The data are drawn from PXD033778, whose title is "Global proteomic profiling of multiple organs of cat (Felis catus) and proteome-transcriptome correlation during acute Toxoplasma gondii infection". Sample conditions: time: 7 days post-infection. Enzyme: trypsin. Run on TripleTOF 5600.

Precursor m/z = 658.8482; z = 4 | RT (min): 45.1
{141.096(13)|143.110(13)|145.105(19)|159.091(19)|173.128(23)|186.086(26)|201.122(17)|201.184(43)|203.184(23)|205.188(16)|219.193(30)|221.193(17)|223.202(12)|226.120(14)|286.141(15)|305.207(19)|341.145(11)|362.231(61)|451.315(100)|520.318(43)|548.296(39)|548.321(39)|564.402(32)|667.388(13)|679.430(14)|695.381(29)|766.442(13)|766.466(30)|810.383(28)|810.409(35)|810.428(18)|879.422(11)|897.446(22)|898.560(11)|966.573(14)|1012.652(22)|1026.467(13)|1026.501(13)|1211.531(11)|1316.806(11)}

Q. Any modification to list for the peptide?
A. Yes. Present: an iTRAQ 8-plex tag on the N-terminus and an iTRAQ 8-plex tag on K19.

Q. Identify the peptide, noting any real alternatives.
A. [iTRAQ8plex]-GWFDSEGQALDGVSISDLK[iTRAQ8plex]
Estimated probability: 99%

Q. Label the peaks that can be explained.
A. 159.091 is Imm-W; 173.128 is int SI-CO; 186.086 is int GQ; 201.122 is int SI; 286.141 is int LDG; 362.231 is b1; 451.315 is y1; 520.318 is a2; 548.321 is b2; 564.402 is y2; 667.388 is a3; 679.430 is y3; 695.381 is b3; 766.442 is y12-H2O++; 766.466 is y4; 810.409 is b4; 879.422 is b5-H2O; 897.446 is b5; 966.573 is y6; 1026.467 is b6